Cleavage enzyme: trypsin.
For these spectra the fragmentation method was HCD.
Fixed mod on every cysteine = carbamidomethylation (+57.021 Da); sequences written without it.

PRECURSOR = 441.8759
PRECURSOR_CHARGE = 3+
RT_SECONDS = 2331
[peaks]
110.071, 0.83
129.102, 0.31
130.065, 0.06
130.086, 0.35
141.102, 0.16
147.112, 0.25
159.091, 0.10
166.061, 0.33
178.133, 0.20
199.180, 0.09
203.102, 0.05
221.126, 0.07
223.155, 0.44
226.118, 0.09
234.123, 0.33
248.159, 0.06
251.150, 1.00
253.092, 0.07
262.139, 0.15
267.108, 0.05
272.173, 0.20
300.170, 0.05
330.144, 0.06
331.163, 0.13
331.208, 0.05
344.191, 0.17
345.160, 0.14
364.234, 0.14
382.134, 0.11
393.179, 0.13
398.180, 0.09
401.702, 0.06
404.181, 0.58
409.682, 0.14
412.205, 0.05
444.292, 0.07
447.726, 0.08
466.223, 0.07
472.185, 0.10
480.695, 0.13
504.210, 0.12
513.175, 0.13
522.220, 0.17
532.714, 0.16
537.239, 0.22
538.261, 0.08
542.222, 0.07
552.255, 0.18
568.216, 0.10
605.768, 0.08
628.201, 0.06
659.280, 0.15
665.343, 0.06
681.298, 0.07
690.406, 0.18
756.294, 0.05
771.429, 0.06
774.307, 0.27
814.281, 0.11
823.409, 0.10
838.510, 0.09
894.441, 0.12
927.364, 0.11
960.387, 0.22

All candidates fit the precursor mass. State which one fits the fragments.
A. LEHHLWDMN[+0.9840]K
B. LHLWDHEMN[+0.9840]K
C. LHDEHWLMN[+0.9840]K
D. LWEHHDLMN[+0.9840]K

Option B. Matching b and y ions: 6 for A, 16 for B, 8 for C and 7 for D.

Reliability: high, 99%
Fragment annotation: 251.150 -> b2, 110.071 -> Imm-H, 404.181 -> y9(3+), 223.155 -> a2, 130.086 -> y1-NH3, 129.102 -> y1-H2O, 774.307 -> y6, 147.112 -> y1, 537.239 -> y8(2+), 960.387 -> y7, 272.173 -> internal LW-CO, 552.255 -> internal HLWD, 522.220 -> y4, 659.280 -> y5, 262.139 -> y2, 364.234 -> b3, 513.175 -> internal DHEM, 480.695 -> y7(2+), 393.179 -> y3, 504.210 -> y4-H2O, 382.134 -> internal DHE, 568.216 -> internal WDHE, 159.091 -> Imm-W, 472.185 -> y7-NH3(2+), 605.768 -> y9(2+), 253.092 -> internal DH, 466.223 -> b7(2+), 665.343 -> b5, 330.144 -> y5(2+), 401.702 -> b6(2+), 300.170 -> internal LW, 756.294 -> y6-H2O, 267.108 -> internal HE